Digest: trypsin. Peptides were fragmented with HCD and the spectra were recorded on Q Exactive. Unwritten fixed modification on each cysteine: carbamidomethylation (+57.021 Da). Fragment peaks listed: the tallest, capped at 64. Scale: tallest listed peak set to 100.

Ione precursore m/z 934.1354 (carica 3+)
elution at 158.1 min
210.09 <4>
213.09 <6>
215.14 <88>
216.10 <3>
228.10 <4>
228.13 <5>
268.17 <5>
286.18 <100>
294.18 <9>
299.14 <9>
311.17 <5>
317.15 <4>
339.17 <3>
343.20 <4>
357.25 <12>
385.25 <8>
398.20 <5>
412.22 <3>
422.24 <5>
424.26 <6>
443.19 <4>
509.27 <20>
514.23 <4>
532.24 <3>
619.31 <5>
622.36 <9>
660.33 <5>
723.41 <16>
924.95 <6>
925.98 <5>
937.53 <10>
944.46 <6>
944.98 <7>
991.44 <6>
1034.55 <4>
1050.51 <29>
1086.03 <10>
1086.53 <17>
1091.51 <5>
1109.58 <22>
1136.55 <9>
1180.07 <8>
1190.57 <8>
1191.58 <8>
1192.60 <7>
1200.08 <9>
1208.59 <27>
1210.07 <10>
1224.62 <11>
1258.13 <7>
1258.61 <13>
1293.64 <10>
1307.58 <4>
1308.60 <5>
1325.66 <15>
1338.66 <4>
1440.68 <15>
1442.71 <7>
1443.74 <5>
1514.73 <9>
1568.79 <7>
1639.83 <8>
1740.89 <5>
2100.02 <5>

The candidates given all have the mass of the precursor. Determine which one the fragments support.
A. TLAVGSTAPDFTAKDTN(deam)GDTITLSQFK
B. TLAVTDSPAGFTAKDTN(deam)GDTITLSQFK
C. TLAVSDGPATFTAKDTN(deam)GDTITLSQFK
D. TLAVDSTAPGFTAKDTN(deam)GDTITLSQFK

A, that is, TLAVGSTAPDFTAKDTN(deam)GDTITLSQFK. b and y ions matched to peaks: 25 for A, 20 for B, 20 for C and 20 for D.

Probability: 99%
Assignments:
ion	m/z
internal-PD	213.09
b2	215.14
internal-SQ	216.10
internal-AVG	228.13
b3-H2O	268.17
b3	286.18
y2	294.18
internal-GSTA	317.15
a4	357.25
b4	385.25
y3	422.24
b5-H2O	424.26
y4	509.27
internal-PDFTA	532.24
y5	622.36
internal-PDFTAK	660.33
y6	723.41
y8	937.53
y17++	944.46
y9-H2O	1034.55
y19++	1050.51
y20++	1086.03
y20++ isotope	1086.53
y10	1109.58
y21++	1136.55
y22++	1180.07
y23-NH3++	1200.08
y23++	1208.59
y11	1224.62
y24++	1258.13
y25++	1293.64
y12	1325.66
y13	1440.68
y14	1568.79
y15	1639.83
y16	1740.89
y19	2100.02